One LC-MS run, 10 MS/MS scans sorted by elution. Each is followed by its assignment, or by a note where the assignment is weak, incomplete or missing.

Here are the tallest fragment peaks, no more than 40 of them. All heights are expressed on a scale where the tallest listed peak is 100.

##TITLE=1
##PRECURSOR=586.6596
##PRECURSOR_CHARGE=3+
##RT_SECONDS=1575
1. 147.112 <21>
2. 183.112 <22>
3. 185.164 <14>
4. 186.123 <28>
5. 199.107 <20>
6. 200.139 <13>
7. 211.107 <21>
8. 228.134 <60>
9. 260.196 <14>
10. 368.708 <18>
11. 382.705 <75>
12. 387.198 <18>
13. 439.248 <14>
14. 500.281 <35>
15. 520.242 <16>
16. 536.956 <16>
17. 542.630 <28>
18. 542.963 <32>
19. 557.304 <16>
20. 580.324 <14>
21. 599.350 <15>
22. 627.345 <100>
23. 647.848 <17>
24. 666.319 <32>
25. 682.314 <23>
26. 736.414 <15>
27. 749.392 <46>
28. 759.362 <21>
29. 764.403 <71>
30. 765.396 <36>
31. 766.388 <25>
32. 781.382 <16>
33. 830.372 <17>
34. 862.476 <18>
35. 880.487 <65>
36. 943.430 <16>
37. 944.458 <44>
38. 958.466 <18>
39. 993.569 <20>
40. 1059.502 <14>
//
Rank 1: no peptide assigned

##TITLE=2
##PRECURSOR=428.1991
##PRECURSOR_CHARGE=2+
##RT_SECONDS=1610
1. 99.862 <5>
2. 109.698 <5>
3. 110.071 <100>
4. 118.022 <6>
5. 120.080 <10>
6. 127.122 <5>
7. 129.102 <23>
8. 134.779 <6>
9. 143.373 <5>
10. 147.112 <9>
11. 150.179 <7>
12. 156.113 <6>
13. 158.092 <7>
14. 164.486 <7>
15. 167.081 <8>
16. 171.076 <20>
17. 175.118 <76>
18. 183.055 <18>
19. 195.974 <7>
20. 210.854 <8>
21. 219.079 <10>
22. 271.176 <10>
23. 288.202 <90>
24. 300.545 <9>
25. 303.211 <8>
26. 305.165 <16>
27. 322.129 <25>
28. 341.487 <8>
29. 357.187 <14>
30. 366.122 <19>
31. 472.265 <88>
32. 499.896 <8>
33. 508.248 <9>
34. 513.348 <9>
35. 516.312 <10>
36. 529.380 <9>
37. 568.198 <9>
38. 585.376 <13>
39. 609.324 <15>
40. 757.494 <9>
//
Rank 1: unknown

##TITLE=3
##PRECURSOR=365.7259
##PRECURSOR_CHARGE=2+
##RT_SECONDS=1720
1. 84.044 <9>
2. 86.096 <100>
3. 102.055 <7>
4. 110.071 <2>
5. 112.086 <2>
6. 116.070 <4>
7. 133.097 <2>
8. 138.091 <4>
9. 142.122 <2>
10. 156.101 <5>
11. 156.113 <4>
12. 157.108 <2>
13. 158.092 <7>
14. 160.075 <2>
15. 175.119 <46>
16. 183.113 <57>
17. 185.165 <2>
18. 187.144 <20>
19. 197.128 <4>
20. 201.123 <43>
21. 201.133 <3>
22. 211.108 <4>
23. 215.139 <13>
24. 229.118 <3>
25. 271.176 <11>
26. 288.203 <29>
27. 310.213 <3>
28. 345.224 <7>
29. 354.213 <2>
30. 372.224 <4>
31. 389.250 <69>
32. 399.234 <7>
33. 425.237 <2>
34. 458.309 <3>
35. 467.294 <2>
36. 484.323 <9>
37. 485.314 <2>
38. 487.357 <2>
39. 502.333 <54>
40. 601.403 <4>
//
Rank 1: none found

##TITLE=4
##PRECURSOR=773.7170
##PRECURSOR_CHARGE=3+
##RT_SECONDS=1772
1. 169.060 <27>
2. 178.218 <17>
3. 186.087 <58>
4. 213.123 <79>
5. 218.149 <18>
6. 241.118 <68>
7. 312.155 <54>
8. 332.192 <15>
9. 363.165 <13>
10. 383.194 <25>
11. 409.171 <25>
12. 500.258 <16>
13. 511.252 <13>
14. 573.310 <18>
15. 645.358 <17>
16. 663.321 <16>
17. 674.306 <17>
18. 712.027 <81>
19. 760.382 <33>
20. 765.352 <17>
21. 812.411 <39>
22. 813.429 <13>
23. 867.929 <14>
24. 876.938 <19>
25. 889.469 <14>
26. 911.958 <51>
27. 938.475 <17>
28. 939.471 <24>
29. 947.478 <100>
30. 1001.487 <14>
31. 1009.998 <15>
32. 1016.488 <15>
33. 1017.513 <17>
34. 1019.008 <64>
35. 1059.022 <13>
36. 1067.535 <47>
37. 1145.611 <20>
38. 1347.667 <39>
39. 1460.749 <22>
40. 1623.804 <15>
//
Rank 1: not identified

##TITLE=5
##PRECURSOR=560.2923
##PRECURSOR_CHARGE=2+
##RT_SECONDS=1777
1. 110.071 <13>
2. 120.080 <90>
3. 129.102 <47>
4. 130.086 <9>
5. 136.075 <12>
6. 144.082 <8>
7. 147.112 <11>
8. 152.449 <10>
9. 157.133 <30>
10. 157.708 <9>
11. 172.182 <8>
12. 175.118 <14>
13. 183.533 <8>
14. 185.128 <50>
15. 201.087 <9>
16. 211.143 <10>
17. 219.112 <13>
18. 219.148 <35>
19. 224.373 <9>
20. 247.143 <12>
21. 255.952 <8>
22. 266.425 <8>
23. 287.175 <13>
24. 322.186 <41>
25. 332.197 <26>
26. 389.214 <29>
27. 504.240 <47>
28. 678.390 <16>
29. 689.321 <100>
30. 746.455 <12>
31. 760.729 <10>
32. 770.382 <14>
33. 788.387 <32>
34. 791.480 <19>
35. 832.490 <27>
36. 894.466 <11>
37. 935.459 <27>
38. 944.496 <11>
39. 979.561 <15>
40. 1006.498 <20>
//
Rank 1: not identified

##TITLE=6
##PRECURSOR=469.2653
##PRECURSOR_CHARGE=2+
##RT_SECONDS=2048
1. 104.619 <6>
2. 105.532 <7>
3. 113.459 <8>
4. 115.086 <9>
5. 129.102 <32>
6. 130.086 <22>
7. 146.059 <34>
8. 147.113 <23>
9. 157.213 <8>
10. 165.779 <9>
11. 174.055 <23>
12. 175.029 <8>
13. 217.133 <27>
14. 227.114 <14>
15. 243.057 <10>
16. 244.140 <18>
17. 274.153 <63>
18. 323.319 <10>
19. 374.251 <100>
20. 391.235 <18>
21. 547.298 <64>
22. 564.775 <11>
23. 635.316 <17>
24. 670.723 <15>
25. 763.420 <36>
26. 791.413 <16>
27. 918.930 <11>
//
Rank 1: no peptide assigned

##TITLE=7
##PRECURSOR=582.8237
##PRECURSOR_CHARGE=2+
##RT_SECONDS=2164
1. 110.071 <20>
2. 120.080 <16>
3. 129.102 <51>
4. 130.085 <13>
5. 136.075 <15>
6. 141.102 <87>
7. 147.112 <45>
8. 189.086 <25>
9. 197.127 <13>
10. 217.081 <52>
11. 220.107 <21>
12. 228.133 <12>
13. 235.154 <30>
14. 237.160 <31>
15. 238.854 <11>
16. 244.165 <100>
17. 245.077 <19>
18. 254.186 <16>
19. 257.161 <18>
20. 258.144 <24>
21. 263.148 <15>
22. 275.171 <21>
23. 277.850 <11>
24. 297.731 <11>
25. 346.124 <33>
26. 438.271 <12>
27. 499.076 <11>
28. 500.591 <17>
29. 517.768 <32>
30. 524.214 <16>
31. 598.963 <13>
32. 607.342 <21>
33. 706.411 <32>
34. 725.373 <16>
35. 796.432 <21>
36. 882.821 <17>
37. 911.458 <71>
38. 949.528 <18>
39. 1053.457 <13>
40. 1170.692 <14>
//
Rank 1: not identified

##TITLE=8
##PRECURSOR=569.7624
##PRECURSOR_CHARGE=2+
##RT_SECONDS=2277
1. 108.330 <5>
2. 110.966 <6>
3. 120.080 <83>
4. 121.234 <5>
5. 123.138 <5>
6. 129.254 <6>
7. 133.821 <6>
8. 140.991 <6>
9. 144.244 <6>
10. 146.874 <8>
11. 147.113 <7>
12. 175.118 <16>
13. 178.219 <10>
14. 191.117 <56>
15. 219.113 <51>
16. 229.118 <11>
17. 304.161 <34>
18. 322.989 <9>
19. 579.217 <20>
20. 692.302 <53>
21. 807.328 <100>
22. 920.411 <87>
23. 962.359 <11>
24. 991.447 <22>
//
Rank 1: unassigned

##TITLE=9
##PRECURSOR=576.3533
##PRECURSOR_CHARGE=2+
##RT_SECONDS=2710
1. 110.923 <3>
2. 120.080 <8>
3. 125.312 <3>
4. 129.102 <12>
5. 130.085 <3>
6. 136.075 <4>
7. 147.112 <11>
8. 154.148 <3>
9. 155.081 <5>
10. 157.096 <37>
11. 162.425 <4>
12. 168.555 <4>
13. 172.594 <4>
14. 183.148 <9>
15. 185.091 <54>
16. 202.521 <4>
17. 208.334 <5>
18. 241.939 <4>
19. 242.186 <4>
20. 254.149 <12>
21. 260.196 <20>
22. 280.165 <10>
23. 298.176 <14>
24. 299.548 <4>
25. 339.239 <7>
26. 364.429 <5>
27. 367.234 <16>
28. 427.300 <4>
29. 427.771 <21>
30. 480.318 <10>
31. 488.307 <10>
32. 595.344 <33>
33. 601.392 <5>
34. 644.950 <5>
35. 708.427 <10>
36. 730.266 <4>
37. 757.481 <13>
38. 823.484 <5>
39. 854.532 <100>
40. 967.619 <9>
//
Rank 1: no peptide assigned

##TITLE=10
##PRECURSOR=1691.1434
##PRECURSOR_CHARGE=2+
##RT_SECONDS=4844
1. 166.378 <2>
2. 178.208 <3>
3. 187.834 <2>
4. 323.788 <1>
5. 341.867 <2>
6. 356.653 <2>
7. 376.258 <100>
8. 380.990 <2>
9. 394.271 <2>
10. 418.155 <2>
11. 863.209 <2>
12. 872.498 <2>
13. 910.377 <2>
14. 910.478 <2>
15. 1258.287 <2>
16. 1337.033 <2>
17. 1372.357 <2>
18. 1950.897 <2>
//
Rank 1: unknown

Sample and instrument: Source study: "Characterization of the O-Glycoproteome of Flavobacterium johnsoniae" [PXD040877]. Source species: Flavobacterium johnsoniae UW101. Recorded for this sample: strain: UW101; extract: SDS-PAGE gel bands, trypsin digest. The protease here was trypsin. The peptides were measured on Orbitrap Fusion Lumos.